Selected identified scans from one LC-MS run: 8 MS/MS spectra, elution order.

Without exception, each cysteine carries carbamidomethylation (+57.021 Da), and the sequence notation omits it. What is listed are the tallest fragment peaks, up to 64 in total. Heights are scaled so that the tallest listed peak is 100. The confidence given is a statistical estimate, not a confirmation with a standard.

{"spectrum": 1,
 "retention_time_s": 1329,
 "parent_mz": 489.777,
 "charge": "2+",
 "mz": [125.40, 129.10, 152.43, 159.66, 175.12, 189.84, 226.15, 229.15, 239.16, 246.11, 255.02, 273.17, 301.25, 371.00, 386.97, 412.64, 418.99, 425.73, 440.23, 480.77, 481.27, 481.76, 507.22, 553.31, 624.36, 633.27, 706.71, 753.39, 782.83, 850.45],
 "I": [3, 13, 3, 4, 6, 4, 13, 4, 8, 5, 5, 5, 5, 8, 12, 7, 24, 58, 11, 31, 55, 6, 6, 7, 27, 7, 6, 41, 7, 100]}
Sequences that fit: {"KPEAIHQR": "99%"}
Neutral mass: 977.539 Da; Stretches of unproven order: H6-Q7
Fragment annotation:
175.12 y1
226.15 b2
425.73 y7(2+)
440.23 y3
480.77 prec-18(2+)
481.27 prec-17(2+)
553.31 y4
624.36 y5
753.39 y6
850.45 y7

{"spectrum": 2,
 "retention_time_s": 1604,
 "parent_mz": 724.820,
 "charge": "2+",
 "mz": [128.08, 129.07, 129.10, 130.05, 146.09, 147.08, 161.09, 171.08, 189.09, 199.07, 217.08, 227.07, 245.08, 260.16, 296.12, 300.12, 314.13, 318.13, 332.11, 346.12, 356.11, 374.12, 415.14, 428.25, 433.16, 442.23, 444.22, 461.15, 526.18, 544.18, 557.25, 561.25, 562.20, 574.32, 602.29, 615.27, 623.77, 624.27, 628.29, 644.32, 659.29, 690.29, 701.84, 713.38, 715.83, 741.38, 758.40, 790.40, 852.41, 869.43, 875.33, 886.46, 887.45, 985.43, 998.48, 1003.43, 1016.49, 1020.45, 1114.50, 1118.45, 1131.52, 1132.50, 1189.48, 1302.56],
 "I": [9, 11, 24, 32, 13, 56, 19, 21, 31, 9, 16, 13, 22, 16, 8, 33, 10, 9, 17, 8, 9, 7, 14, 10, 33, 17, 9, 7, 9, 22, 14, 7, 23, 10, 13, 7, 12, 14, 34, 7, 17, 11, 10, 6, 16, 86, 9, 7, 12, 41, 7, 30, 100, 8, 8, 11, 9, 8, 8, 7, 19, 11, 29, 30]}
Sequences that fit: {"TSEDEPSEKDALQ": "99%"}
Neutral mass: 1447.625 Da; Stretches of unproven order: T1-S2, S7-E8, K9-D10
Fragment annotation:
129.07 y1-18
130.05 y1-17
147.08 y1
161.09 a2
171.08 b2-18
189.09 b2
199.07 internal-SE-18
217.08 internal-SE
227.07 internal-ED-18
245.08 internal-ED
260.16 y2
296.12 internal-EPS-18
300.12 b3-18
314.13 internal-EPS
318.13 b3
332.11 internal-SED
356.11 internal-EDE-18
374.12 internal-EDE
415.14 b4-18
428.25 internal-KDAL
433.16 b4
442.23 internal-PSEK
444.22 y8(2+)
461.15 internal-SEDE
544.18 b5-18
557.25 y10-18(2+)
562.20 b5
574.32 y5
628.29 internal-PSEKDA
790.40 y7
869.43 y8-18
875.33 b8
887.45 y8
998.48 y9-18
1016.49 y9
1114.50 y10-17
1118.45 b10
1131.52 y10
1189.48 b11
1302.56 b12

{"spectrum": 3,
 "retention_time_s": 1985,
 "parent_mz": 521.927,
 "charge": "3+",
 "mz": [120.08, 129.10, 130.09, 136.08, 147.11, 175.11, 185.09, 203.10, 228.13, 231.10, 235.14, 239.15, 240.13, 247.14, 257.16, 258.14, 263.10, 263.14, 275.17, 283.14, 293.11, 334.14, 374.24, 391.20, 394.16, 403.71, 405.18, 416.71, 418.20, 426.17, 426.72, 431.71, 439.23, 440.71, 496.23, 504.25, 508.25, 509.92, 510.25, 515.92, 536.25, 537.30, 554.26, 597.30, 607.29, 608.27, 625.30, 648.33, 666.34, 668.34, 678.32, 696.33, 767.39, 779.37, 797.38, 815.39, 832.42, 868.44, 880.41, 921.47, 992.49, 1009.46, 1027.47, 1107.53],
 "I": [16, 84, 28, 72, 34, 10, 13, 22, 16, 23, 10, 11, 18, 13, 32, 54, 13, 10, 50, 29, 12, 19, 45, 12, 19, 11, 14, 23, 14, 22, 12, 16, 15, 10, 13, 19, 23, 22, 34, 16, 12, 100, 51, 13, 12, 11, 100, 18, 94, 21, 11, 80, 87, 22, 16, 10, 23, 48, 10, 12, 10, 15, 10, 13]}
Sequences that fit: {"KYFDAATTEYVQK": "99%"}
Neutral mass: 1562.759 Da; Stretches of unproven order: K1-F3
Fragment annotation:
120.08 immonium F
129.10 y1-18
130.09 y1-17
136.08 immonium Y
147.11 y1
175.11 internal-TT-28
185.09 internal-TT-18
203.10 internal-TT
228.13 internal-VQ
231.10 internal-TE
235.14 internal-YV-28
257.16 y2-18
258.14 y2-17
263.10 internal-FD
263.14 internal-YV
275.17 y2
293.11 internal-EY
334.14 internal-FDA
374.24 y3
391.20 internal-YVQ
394.16 internal-TEY
405.18 internal-FDAA
426.17 internal-YFD
439.23 b3
440.71 b8-18(2+)
515.92 prec-18(3+)
536.25 b4-18
537.30 y4
554.26 b4
597.30 a5
607.29 b5-18
608.27 b5-17
625.30 b5
648.33 y5-18
666.34 y5
668.34 a6
678.32 b6-18
696.33 b6
767.39 y6
779.37 b7-18
797.38 b7
868.44 y7
880.41 b8-18
921.47 y8-18
1009.46 b9-18
1027.47 b9
1107.53 y10-18

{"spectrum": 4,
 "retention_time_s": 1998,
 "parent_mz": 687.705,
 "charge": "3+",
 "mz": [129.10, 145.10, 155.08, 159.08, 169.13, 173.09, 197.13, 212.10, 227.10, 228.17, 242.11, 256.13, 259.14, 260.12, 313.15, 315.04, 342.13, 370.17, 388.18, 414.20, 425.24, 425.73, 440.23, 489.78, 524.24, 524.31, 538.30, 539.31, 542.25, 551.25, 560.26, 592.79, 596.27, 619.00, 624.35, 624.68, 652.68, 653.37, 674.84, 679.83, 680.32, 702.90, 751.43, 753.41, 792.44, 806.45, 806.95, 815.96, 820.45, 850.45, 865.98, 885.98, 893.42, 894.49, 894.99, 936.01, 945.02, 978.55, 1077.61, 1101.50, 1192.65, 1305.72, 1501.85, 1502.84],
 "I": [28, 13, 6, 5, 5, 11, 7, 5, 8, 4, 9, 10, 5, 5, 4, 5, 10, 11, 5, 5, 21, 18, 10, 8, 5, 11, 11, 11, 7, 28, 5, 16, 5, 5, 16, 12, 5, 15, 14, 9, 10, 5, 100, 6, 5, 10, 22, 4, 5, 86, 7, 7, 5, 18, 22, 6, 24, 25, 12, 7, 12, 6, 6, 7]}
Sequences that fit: {"ATTGTQPVLDVKPEAIHQR": "99%"}
Neutral mass: 2060.093 Da; Stretches of unproven order: A1-T2, T5-Q6, P13-E14, A15-I16, H17-R19
Fragment annotation:
145.10 a2
155.08 b2-18
159.08 internal-TG
169.13 internal-PV-28
173.09 b2
197.13 internal-PV
227.10 internal-PE
228.17 internal-VK
242.11 internal-TTG-18
256.13 b3-18
260.12 internal-TTG
313.15 b4-18
388.18 internal-TGTQ
414.20 b5-18
425.24 internal-PVLD
425.73 y7(2+)
440.23 y3
489.78 y8(2+)
524.31 internal-PVLDV
539.31 y9(2+)
542.25 b6-18
560.26 b6
624.35 y5
653.37 y11(2+)
702.90 y12(2+)
751.43 y13(2+)
806.45 y14-18(2+)
806.95 y14-17(2+)
850.45 y7
865.98 y15(2+)
885.98 y16-17(2+)
894.49 y16(2+)
894.99 y16(2+) isotope
936.01 y17-18(2+)
945.02 y17(2+)
978.55 y8
1077.61 y9
1192.65 y10
1305.72 y11
1501.85 y13
1502.84 y13 isotope

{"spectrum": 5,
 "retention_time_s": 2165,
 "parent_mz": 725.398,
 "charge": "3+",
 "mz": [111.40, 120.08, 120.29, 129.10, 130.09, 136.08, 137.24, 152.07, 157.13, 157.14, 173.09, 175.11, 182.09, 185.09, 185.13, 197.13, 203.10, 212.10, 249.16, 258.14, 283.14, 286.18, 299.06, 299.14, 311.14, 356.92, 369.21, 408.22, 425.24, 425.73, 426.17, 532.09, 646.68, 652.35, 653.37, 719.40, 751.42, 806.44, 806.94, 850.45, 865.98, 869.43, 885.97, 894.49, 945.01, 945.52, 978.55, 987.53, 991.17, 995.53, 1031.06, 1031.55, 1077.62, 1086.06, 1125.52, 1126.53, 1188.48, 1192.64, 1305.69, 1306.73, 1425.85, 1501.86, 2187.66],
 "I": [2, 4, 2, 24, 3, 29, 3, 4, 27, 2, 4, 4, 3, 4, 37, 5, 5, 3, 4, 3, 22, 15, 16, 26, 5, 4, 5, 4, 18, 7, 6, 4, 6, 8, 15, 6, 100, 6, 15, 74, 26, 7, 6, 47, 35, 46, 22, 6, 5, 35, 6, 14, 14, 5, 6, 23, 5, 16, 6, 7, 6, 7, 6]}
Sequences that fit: {"LATTGTQPVLDVKPEAIHQR": "99%"}
Neutral mass: 2173.172 Da; Stretches of unproven order: T6-Q7, P8-V9, P14-R20
Fragment annotation:
157.13 a2
173.09 internal-AT
175.11 internal-TT-28
185.09 internal-TT-18
185.13 b2
197.13 internal-PV
203.10 internal-TT
286.18 b3
369.21 b4-18
425.24 internal-PVLD
425.73 y7(2+)
653.37 y11(2+)
719.40 prec-18(3+)
751.42 y13(2+)
806.44 y14-18(2+)
806.94 y14-17(2+)
850.45 y7
865.98 y15(2+)
885.97 y16-17(2+)
894.49 y16(2+)
945.01 y17(2+)
945.52 y17(2+) isotope
978.55 y8
995.53 y18(2+)
1031.06 y19(2+)
1077.62 y9
1192.64 y10
1306.73 b13-18
1501.86 y13

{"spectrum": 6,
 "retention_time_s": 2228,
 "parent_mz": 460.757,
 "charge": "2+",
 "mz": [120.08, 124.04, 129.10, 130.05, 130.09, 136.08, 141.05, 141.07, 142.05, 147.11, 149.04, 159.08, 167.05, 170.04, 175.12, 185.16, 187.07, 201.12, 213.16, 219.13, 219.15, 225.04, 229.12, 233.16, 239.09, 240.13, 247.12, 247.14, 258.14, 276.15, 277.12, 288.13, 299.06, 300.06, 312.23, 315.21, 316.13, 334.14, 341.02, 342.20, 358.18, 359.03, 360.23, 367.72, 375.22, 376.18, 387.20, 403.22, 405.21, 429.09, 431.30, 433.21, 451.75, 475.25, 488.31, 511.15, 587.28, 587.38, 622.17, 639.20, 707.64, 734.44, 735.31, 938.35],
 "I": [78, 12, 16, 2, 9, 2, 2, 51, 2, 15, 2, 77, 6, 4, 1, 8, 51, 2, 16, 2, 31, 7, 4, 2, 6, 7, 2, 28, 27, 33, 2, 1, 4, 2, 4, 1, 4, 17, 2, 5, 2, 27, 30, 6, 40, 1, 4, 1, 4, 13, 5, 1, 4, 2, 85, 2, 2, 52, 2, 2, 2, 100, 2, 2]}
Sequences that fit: {"GEFVLVEK": "99%"}
Neutral mass: 919.499 Da; Stretches of unproven order: G1-E2
Fragment annotation:
120.08 immonium F
129.10 y1-18
130.09 y1-17
147.11 y1
159.08 a2
185.16 internal-VL-28
187.07 b2
201.12 internal-VE-28
213.16 internal-VL
219.15 internal-FV-28
229.12 internal-VE
247.14 internal-FV
258.14 y2-18
276.15 y2
277.12 internal-EF
312.23 internal-VLV
316.13 b3-18
334.14 b3
342.20 internal-LVE
358.18 internal-EFV-18
360.23 internal-FVL
367.72 y6(2+)
375.22 y3
376.18 internal-EFV
405.21 a4
433.21 b4
451.75 prec-18(2+)
488.31 y4
587.38 y5
734.44 y6

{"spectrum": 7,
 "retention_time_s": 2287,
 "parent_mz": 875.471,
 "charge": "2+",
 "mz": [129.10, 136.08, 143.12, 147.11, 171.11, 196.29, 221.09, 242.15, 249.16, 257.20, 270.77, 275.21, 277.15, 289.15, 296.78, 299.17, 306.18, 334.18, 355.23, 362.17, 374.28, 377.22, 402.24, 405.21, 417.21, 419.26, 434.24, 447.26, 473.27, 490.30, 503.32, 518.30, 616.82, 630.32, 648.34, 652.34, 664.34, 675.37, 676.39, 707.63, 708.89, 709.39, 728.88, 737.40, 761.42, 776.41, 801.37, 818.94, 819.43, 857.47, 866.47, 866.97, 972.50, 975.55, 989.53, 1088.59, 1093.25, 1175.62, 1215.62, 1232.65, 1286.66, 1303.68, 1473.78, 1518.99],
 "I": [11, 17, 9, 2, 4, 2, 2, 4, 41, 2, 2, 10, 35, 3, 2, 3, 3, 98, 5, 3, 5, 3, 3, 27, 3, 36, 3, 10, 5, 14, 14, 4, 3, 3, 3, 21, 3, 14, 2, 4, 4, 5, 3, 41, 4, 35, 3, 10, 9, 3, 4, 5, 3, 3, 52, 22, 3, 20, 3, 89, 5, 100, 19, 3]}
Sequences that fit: {"LYGIAGSVNVTGDEVKK": "99%"}
Neutral mass: 1748.927 Da; Stretches of unproven order: N9-V10, G12-D13
Fragment annotation:
129.10 y1-18
136.08 immonium Y
143.12 internal-GI-28
147.11 y1
171.11 internal-GI
221.09 internal-YG
242.15 internal-GIA
249.16 a2
257.20 y2-18
275.21 y2
277.15 b2
299.17 internal-GIAG
306.18 a3
334.18 b3
374.28 y3
405.21 internal-YGIA
419.26 a4
447.26 b4
490.30 a5
503.32 y4
518.30 b5
616.82 y12(2+)
652.34 y13(2+)
675.37 y6
708.89 y14(2+)
709.39 y14(2+) isotope
728.88 y15-17(2+)
737.40 y15(2+)
761.42 b8
776.41 y7
818.94 y16(2+)
857.47 y8-18
866.47 prec-18(2+)
866.97 prec-18(2+) isotope
972.50 y9-17
989.53 y9
1088.59 y10
1175.62 y11
1215.62 y12-17
1232.65 y12
1286.66 y13-17
1303.68 y13
1473.78 y15

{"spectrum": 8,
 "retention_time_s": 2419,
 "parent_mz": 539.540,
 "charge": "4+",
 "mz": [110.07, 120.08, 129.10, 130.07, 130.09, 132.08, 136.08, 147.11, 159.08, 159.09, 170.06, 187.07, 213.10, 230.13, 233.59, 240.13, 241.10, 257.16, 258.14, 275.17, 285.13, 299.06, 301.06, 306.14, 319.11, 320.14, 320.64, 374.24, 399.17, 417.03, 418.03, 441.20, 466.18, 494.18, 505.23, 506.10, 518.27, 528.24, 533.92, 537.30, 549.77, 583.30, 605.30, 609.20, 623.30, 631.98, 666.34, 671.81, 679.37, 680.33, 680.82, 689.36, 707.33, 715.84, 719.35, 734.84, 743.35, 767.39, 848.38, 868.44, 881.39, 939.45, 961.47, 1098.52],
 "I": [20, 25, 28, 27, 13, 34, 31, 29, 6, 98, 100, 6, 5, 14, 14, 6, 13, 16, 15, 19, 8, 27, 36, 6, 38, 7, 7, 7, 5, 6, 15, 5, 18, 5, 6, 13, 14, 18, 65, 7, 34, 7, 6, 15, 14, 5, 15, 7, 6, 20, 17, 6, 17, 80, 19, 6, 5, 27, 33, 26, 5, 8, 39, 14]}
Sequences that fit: {"(carb)-LLLRWANFHLENSGWQK": "90%"}
Neutral mass: 2154.131 Da; Stretches of unproven order: L1-W5, G14-W15
Fragment annotation:
110.07 immonium H
120.08 immonium F
129.10 a1
130.09 y1-17
147.11 y1
159.09 immonium W
257.16 y2-18
258.14 y2-17
275.17 y2
285.13 internal-FH
399.17 internal-NFH
518.27 y4
549.77 y9(2+)
605.30 y5
623.30 y10(2+)
671.81 y11-17(2+)
680.33 y11(2+)
707.33 y12-17(2+)
715.84 y12(2+)
719.35 y6
848.38 y7
961.47 y8
1098.52 y9

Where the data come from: Taxon: Homo sapiens. Precursors were fragmented using HCD.